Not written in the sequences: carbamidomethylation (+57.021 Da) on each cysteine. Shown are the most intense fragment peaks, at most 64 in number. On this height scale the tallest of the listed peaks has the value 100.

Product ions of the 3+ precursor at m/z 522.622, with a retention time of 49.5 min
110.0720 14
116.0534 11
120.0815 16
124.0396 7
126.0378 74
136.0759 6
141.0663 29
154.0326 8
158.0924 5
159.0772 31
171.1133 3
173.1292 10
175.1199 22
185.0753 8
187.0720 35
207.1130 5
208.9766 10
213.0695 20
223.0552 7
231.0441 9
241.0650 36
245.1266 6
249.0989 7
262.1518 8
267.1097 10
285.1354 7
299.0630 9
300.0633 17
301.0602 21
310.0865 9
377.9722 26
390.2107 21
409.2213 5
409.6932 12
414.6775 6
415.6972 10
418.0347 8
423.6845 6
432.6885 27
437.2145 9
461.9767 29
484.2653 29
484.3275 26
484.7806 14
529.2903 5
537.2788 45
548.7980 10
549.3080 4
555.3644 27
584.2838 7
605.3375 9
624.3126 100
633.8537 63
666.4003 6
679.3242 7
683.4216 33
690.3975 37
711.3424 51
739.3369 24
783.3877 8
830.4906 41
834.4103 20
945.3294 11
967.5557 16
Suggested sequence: GELGLEHFQAPLVR (0.99)
Share of listed intensity explained: 33%; Bond coverage: 10 of 13; From protein: Opioid growth factor receptor (OGFR, Q9NZT2); Position in protein: 221-234; Taxon: Homo sapiens
Peak labels:
- 110.0720: immonium H
- 120.0815: immonium F
- 158.0924: y1-NH3+
- 159.0772: a2+
- 175.1199: y1+
- 187.0720: b2+
- 437.2145: int GLEH
- 484.3275: y4+
- 548.7980: y9++
- 555.3644: y5+
- 605.3375: y10++
- 633.8537: y11++
- 666.4003: y6-NH3+
- 683.4216: y6+
- 690.3975: y12++
- 830.4906: y7+
- 967.5557: y8+

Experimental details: Organism(s): Homo sapiens. These are HCD spectra.